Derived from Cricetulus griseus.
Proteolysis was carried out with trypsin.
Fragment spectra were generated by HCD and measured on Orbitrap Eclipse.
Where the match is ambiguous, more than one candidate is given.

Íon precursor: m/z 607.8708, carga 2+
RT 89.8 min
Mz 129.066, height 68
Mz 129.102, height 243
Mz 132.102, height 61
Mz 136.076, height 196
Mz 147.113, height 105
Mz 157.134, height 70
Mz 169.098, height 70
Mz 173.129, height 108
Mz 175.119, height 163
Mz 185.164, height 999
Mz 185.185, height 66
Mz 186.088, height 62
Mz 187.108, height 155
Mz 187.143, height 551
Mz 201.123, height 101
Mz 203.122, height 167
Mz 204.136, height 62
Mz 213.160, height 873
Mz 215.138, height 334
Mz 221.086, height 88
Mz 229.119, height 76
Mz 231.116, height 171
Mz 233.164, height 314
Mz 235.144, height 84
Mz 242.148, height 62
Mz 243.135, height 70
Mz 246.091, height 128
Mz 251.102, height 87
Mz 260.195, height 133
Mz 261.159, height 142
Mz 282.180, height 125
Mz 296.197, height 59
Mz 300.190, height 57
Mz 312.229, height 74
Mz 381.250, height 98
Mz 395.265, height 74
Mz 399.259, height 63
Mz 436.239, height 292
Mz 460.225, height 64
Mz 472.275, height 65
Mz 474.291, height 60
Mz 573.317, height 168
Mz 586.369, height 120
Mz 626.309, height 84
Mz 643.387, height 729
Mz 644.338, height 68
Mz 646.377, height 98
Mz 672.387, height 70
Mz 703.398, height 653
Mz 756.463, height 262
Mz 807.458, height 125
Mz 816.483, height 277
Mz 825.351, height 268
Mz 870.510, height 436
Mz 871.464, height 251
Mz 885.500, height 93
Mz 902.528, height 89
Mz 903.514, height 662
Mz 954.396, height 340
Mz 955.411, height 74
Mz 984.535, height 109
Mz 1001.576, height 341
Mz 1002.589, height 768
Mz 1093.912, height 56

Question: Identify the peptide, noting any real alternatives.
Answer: LVVSLGTADVLK
Estimated confidence: 99%

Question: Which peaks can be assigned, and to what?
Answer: 129.102 = y1-H2O; 147.113 = y1; 185.164 = a2; 213.160 = b2; 260.195 = y2; 282.180 = internal VSL-H2O; 300.190 = internal VSL; 312.229 = b3; 381.250 = b4-H2O; 399.259 = b4; 474.291 = y4; 646.377 = y6; 703.398 = y7; 816.483 = y8; 885.500 = y9-H2O; 903.514 = y9; 1002.589 = y10
Another precursor seems to contribute: TLMNLGGLAVAR (2+), giving 175.119 = y1; 215.138 = b2; 460.225 = b4; 586.369 = y6; 643.387 = y7; 870.510 = y9